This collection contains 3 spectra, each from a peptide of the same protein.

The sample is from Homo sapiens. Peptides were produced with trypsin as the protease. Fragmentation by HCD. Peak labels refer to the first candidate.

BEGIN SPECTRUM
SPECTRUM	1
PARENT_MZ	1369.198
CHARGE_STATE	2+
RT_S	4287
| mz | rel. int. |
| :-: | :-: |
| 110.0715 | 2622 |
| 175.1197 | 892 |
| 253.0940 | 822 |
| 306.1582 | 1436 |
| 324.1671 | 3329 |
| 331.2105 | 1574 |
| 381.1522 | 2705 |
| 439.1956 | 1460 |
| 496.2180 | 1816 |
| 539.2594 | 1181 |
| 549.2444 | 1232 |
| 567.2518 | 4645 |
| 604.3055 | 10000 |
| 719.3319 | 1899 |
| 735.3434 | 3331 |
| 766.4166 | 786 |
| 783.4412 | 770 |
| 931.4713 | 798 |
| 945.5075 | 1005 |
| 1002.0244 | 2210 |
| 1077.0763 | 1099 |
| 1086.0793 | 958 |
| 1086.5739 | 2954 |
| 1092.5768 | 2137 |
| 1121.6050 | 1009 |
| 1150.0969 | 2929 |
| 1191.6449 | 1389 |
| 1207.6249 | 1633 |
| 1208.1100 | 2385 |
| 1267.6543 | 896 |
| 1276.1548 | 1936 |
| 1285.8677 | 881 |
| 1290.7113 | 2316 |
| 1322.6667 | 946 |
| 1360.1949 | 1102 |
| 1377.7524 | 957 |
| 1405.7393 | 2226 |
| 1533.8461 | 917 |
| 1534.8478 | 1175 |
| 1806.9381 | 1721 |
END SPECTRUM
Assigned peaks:
| m/z | ion |
|---|---|
| 175.1197 | y1 |
| 331.2105 | y3 |
| 604.3055 | y6 |
| 719.3319 | y7 |
| 945.5075 | y9 |
| 1092.5768 | y10 |
| 1191.6449 | y11 |
| 1290.7113 | y12 |
| 1405.7393 | y13 |
| 1533.8461 | y14 |
| 1806.9381 | y17 |
| 1002.0244 | y19²⁺ |
| 1086.0793 | y21²⁺ |
| 1121.6050 | y22²⁺ |
| 1150.0969 | y23²⁺ |
| 1207.6249 | y24²⁺ |
| 1276.1548 | y25²⁺ |
| 324.1671 | b3 |
| 439.1956 | b4 |
| 496.2180 | b5 |
| 567.2518 | b6 |
| 735.3434 | b8 |
| 931.4713 | b10 |
| 1077.0763 | y21-H2O²⁺ |
| 1267.6543 | y25-NH3²⁺ |
| 306.1582 | b3-H2O |
| 549.2444 | b6-H2O |
| 539.2594 | a6 |
| 1360.1949 | precursor-H2O²⁺ |
| 253.0940 | int HN[Deamidated] |
| 381.1522 | int HN[Deamidated]GA |
| 110.0715 | imm(H) |
| 1534.8478 | y14 iso1 |
Peptide: SVHN[Deamidated]GAPAPVSGEKDVVFLLDGSEGVR - near certain, 99%

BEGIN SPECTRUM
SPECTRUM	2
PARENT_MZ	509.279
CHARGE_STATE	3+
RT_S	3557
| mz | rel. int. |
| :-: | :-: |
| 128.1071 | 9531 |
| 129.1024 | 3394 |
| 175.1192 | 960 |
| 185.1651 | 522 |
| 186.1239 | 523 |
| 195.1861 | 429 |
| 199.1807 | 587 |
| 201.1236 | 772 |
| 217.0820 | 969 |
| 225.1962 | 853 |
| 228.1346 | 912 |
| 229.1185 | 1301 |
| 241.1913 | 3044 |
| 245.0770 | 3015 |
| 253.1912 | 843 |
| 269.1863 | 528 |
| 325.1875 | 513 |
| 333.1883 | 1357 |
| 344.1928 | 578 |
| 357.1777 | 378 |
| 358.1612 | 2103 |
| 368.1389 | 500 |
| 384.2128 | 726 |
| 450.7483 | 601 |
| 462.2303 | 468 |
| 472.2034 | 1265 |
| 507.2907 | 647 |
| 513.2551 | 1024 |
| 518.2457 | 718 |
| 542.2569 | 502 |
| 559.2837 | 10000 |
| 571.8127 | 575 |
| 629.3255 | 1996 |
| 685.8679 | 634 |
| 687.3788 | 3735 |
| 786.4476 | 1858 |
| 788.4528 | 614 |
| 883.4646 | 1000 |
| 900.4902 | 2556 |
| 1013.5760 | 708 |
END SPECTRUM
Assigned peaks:
| m/z | ion |
|---|---|
| 175.1192 | y1 |
| 333.1883 | y3 |
| 462.2303 | y4 |
| 559.2837 | y5 |
| 687.3788 | y6 |
| 344.1928 | y6²⁺ |
| 786.4476 | y7 |
| 900.4902 | y8 |
| 450.7483 | y8²⁺ |
| 1013.5760 | y9 |
| 507.2907 | y9²⁺ |
| 571.8127 | y10²⁺ |
| 629.3255 | y11²⁺ |
| 685.8679 | y12²⁺ |
| 269.1863 | b2 |
| 384.2128 | b3 |
| 513.2551 | b4 |
| 542.2569 | y5-NH3 |
| 883.4646 | y8-NH3 |
| 128.1071 | a1 |
| 241.1913 | a2 |
| 201.1236 | int ID-CO |
| 217.0820 | int DE-CO |
| 228.1346 | int LN |
| 229.1185 | int ID |
| 245.0770 | int DE |
| 357.1777 | int ELN |
| 358.1612 | int IDE |
| 472.2034 | int DELN |
Peptide: [Acetyl]-IIDELNVKPEGTR - near certain, 99%

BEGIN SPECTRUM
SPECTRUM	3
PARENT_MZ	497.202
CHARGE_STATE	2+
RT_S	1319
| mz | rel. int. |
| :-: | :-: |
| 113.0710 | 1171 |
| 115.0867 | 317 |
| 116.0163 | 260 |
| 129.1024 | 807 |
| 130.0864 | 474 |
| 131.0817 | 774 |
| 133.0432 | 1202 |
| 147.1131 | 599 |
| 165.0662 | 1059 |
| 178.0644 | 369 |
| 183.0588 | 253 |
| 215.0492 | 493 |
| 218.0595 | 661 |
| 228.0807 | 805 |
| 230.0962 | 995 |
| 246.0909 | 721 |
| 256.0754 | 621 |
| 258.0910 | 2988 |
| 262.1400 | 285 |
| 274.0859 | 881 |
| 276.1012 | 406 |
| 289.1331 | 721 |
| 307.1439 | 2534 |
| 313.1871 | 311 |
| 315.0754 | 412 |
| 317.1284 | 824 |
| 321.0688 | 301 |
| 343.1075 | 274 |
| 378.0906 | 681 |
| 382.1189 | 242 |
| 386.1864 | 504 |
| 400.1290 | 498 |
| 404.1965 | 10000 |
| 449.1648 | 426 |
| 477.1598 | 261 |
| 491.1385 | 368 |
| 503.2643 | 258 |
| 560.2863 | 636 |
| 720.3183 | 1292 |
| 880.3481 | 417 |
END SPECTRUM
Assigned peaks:
| m/z | ion |
|---|---|
| 147.1131 | y1 |
| 307.1439 | y2 |
| 404.1965 | y3 |
| 503.2643 | y4 |
| 560.2863 | y5 |
| 720.3183 | y6 |
| 880.3481 | y7 |
| 274.0859 | b2 |
| 491.1385 | b4 |
| 129.1024 | y1-H2O |
| 130.0864 | y1-NH3 |
| 289.1331 | y2-H2O |
| 386.1864 | y3-H2O |
| 256.0754 | b2-H2O |
| 246.0909 | a2 |
| 218.0595 | int C[Carbamidomethyl]G |
| 230.0962 | int PC[Carbamidomethyl]-CO |
| 258.0910 | int PC[Carbamidomethyl] |
| 317.1284 | int C[Carbamidomethyl]GV |
| 321.0688 | int C[Carbamidomethyl]C[Carbamidomethyl] |
| 378.0906 | int C[Carbamidomethyl]C[Carbamidomethyl]G |
| 477.1598 | int C[Carbamidomethyl]C[Carbamidomethyl]GV |
| 133.0432 | imm(C(cam)) |
Peptide: [Acetyl]-AC[Carbamidomethyl]C[Carbamidomethyl]GVPC[Carbamidomethyl]K - near certain, 99%

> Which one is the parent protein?
Collagen alpha-3(VI) chain (COL6A3, P12111).